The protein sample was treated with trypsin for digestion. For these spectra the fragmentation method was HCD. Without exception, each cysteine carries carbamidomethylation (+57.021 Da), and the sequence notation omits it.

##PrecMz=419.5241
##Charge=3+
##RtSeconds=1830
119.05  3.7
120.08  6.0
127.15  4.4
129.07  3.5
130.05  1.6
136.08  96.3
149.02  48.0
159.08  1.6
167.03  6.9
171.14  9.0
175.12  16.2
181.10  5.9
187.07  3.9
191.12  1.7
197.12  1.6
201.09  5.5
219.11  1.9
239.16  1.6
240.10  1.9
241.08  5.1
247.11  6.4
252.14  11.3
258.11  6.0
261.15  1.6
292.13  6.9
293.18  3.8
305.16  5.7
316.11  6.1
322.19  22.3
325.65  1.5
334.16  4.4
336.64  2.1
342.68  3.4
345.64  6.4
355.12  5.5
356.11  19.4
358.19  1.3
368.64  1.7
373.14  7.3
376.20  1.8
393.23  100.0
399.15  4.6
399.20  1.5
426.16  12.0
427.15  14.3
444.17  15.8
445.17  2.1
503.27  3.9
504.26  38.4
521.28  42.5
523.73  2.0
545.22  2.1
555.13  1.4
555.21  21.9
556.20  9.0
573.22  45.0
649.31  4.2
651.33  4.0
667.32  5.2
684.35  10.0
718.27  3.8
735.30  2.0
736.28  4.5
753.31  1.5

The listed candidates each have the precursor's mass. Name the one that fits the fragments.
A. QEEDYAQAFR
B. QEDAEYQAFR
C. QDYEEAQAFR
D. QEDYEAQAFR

B. The counts of b and y ions that match are 8 for A, 13 for B, 7 for C and 9 for D.

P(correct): 99%
Annotated peaks:
- 120.08: immonium F
- 136.08: immonium Y
- 159.08: internal DA-CO
- 175.12: y1+
- 187.07: internal DA
- 191.12: internal AF-CO
- 197.12: y3++
- 201.09: internal AE
- 219.11: internal AF
- 240.10: b2-H2O+
- 241.08: b2-NH3+
- 258.11: b2+
- 261.15: y4++
- 292.13: internal YQ
- 305.16: y2-NH3+
- 316.11: internal EDA
- 322.19: y2+
- 334.16: y5-NH3++
- 342.68: y5++
- 355.12: b3-H2O+
- 356.11: b3-NH3+
- 373.14: b3+
- 376.20: y3-NH3+
- 393.23: y3+
- 426.16: b4-H2O+
- 427.15: b4-NH3+
- 444.17: b4+
- 503.27: y4-H2O+
- 504.26: y4-NH3+
- 521.28: y4+
- 545.22: a5+
- 555.21: b5-H2O+
- 573.22: b5+
- 667.32: y5-NH3+
- 684.35: y5+
- 718.27: b6-H2O+
- 736.28: b6+